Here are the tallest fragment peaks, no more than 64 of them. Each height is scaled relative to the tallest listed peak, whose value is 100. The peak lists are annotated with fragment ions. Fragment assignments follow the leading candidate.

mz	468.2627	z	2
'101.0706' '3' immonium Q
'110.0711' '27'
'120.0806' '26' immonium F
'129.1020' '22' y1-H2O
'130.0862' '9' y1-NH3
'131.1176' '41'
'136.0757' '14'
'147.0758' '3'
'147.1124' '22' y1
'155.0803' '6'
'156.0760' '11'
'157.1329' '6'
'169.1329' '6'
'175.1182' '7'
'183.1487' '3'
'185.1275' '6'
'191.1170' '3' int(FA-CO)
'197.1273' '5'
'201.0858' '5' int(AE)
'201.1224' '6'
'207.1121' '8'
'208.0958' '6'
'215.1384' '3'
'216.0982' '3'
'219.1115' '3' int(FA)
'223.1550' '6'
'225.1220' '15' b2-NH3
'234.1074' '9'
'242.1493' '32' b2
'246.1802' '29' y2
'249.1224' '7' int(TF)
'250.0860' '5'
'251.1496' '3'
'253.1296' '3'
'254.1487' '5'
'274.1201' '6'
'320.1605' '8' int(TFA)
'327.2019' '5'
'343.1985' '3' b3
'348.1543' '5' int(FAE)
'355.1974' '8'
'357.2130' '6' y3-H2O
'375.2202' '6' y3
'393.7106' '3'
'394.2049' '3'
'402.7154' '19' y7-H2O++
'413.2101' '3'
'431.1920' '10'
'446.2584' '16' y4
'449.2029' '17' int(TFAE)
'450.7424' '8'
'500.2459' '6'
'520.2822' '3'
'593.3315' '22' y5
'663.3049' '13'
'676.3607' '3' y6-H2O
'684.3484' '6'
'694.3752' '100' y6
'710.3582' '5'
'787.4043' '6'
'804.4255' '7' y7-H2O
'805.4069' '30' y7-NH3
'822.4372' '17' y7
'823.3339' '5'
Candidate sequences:
* LQTFAEVK	confident, 99%
Mods: none
Formula: C43H70N10O13
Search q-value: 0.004
Observed mass: 934.511 Da
Order taken from the database: none

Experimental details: Recorded for this sample: run type: standard; material: synthetic tryptic peptide pool. MS instrument: Orbitrap Fusion ETD | fragmentation: HCD. No biological sample was used; the peptides were synthesised.